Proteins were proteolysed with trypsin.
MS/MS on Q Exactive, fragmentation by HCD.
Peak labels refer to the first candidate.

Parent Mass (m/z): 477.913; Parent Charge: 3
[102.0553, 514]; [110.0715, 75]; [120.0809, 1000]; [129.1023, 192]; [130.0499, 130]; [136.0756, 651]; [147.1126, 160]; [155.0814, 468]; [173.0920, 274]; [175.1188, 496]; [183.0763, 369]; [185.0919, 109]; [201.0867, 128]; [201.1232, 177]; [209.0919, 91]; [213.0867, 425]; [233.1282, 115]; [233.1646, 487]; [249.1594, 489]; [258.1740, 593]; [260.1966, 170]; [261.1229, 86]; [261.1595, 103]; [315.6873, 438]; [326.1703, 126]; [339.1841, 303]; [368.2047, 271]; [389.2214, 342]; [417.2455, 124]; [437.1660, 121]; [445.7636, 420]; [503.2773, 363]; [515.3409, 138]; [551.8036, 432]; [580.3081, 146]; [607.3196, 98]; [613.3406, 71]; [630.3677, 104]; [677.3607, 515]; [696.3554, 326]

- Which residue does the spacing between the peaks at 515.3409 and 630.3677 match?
  The spacing of 115.0268 matches asparagine (N) with deamidation, whose residue mass is 115.0269.

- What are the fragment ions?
  F immonium 120.0809; y_4++ 258.1740; a_1 102.0553; y_1 175.1188; int IF-CO 233.1646; y_5++ 315.6873; y_9++ 551.8036; int PD 213.0867; y_7++ 445.7636; b_2-H2O 183.0763; y_8++ 503.2773; y_6++ 389.2214; a_2 173.0920; y_9+++ 368.2047; y_4 515.3409; b_2 201.0867; int PDI 326.1703; int PD-CO 185.0919; y_5 630.3677; int IF 261.1595; y_10-H2O++ 607.3196; y_5-NH3 613.3406

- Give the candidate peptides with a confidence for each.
  EAEPDIFN[+0.9840]AIRR (high, 99%)